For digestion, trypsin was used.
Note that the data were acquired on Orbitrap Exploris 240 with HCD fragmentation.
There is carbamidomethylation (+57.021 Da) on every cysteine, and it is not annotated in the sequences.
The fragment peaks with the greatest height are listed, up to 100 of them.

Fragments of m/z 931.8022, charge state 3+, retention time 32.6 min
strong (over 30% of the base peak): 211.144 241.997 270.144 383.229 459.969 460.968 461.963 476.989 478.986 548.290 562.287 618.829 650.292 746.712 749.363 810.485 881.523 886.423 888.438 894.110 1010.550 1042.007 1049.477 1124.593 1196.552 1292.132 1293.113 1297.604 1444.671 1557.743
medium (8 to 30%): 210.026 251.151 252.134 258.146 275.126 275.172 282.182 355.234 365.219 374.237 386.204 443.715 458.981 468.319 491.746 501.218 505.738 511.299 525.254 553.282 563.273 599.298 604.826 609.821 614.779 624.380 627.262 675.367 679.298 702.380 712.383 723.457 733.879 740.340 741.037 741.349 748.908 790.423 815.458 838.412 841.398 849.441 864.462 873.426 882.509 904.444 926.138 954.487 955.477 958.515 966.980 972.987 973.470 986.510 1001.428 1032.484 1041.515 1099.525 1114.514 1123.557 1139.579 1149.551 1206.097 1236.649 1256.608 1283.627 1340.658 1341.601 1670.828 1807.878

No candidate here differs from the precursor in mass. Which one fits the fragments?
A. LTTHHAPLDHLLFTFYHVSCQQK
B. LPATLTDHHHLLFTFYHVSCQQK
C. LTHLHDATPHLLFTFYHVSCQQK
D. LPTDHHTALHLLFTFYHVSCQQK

B, which is LPATLTDHHHLLFTFYHVSCQQK. Count of matched b and y ions: 23 for A, 34 for B, 23 for C and 26 for D.

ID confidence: 99%
Matched peaks: b2 at 211.144; internal HL at 251.151; internal PAT-H2O at 252.134; y2-NH3 at 258.146; internal PAT at 270.144; internal HH at 275.126; y2 at 275.172; b3 at 282.182; a4 at 355.234; b4-H2O at 365.219; b4 at 383.229; y3-NH3 at 386.204; y7^2+ at 443.715; internal HLLF at 511.299; y8^2+ at 525.254; b10-H2O^2+ at 553.282; b10^2+ at 562.287; b11-H2O^2+ at 609.821; b11^2+ at 618.829; y5 at 650.292; b12^2+ at 675.367; b7 at 712.383; b13^2+ at 748.908; y6 at 749.363; b14-H2O^2+ at 790.423; b8 at 849.441; y7 at 886.423; y22^3+ at 894.110; y14^2+ at 904.444; precursor-NH3^3+ at 926.138; b16^2+ at 954.487; a9 at 958.515; y15^2+ at 972.987; b9 at 986.510; y16^2+ at 1041.515; y8 at 1049.477; b10 at 1123.557; y18^2+ at 1149.551; y9 at 1196.552; y19^2+ at 1206.097; b11 at 1236.649; y20^2+ at 1256.608; y21-NH3^2+ at 1283.627; y21^2+ at 1292.132; y10 at 1297.604; y22^2+ at 1340.658; y11 at 1444.671; y12 at 1557.743; y13 at 1670.828; y14 at 1807.878